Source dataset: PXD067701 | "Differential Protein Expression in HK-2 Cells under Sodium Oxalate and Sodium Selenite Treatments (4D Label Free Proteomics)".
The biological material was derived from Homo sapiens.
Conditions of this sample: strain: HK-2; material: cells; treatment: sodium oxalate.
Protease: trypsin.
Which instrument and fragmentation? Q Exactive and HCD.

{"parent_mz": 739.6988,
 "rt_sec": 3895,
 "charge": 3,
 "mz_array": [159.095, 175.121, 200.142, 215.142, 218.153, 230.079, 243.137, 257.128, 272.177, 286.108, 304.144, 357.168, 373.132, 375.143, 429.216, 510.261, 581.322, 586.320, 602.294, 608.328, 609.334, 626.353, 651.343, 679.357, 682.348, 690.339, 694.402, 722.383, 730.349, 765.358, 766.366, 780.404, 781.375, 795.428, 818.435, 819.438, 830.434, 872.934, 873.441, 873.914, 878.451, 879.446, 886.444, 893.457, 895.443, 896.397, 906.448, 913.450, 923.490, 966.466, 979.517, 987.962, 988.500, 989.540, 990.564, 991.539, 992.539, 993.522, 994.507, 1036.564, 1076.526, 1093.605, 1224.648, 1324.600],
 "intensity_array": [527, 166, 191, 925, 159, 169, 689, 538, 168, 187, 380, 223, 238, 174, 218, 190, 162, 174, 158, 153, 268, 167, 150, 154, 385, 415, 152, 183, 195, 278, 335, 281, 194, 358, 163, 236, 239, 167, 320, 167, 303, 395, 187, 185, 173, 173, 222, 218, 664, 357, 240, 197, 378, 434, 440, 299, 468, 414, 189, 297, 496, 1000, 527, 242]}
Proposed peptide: IEWLESHQDADIEDFK(+43.01)AK, weak
Precursor neutral mass: 2216.075 Da
Ions assigned: {"imm. W": 159.095, "y2-18": 200.142, "a2": 215.142, "y2": 218.153, "b2": 243.137, "b3": 429.216, "y5": 651.343, "y12^2": 730.349, "y13-17^2": 765.358, "y6": 780.404, "y7": 893.457, "b7": 895.443, "y16^2": 987.962, "b11": 1324.600}